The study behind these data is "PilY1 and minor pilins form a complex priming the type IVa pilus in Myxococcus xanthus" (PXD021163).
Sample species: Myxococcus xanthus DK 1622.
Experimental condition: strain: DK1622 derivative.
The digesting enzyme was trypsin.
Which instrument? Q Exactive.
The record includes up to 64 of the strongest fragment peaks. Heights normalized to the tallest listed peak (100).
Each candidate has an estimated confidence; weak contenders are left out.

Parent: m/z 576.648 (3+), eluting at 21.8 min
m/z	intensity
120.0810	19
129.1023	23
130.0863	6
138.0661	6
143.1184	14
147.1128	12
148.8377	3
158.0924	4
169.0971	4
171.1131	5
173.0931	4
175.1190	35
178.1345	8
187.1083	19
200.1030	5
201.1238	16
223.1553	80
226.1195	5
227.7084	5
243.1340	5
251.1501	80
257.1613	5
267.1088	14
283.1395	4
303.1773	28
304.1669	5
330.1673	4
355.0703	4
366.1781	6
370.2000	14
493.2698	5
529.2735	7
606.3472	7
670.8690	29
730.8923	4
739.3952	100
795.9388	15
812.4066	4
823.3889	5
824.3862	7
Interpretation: HLHEVVALGSRPEQR
Conf.: high, 99%
PTMs: none; Calculated monoisotopic mass: 1726.9227 Da; Bond coverage: 7 of 14; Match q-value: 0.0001; From protein: HEAT repeat domain-containing protein (MXAN_7309, Q1CW01); Taxon: Myxococcus xanthus; Precursor neutral mass: 1726.922 Da
Peaks accounted for:
120.0810	19	none
129.1023	23	none
130.0863	6	none
138.0661	6	none
143.1184	14	internal-VA-CO
147.1128	12	none
148.8377	3	none
158.0924	4	y1-NH3
169.0971	4	none
171.1131	5	internal-VA
173.0931	4	none
175.1190	35	y1
178.1345	8	none
187.1083	19	none
200.1030	5	none
201.1238	16	none
223.1553	80	a2
226.1195	5	none
227.7084	5	none
243.1340	5	none
251.1501	80	b2
257.1613	5	none
267.1088	14	internal-HE
283.1395	4	none
303.1773	28	y2
304.1669	5	none
330.1673	4	none
355.0703	4	none
366.1781	6	internal-HEV
370.2000	14	b3-H2O
493.2698	5	y13³⁺
529.2735	7	y4
606.3472	7	y11²⁺
670.8690	29	y12²⁺
730.8923	4	none
739.3952	100	y13²⁺
795.9388	15	y14²⁺
812.4066	4	y7-NH3
823.3889	5	none
824.3862	7	none